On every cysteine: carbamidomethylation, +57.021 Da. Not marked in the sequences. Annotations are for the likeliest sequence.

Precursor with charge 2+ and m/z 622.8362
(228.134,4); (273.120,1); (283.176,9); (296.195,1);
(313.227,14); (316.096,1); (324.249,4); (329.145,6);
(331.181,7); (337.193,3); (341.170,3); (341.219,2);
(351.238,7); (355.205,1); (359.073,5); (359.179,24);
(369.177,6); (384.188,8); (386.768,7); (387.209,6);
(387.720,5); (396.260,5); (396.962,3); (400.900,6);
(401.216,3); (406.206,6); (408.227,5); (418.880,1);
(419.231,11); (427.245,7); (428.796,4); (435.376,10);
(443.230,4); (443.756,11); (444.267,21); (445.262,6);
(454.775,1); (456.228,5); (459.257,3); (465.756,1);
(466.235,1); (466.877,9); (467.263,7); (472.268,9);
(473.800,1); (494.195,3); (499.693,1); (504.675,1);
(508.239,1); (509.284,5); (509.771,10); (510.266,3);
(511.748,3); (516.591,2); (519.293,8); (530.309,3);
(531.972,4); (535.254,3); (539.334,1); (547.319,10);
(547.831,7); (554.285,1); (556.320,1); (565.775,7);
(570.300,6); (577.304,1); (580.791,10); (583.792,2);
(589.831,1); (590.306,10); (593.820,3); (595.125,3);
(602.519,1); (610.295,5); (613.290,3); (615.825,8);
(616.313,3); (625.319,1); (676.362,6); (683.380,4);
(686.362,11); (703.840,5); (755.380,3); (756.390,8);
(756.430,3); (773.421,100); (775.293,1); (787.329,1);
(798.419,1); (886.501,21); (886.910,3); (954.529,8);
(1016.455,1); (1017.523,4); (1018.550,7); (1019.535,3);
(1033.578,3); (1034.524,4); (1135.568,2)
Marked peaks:
b3: 228.134
int SQG: 273.120
a4: 331.181
b4-H2O: 341.170
b4: 359.179
y7++: 387.209
y4-H2O: 401.216
y4: 419.231
y8++: 443.756
a5: 444.267
b5: 472.268
y5: 547.319
y6: 676.362
y7-NH3: 756.390
y7: 773.421
y8: 886.501
y9: 1017.523
Match: GGIMLPEKSQGK (confident)
PTMs: none; Elemental formula: C53H93N15O17S; Calculated monoisotopic mass: 1243.6595 Da; Precursor mass error: -1.3 ppm; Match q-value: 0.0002; Precursor neutral mass: 1243.658 Da; Order not shown by the fragments: G1-I3, S9-K12

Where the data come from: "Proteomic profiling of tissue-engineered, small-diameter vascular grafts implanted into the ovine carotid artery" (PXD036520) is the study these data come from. The sample was obtained from Ovis aries. The digest was prepared with trypsin. The instrument was timsTOF Pro.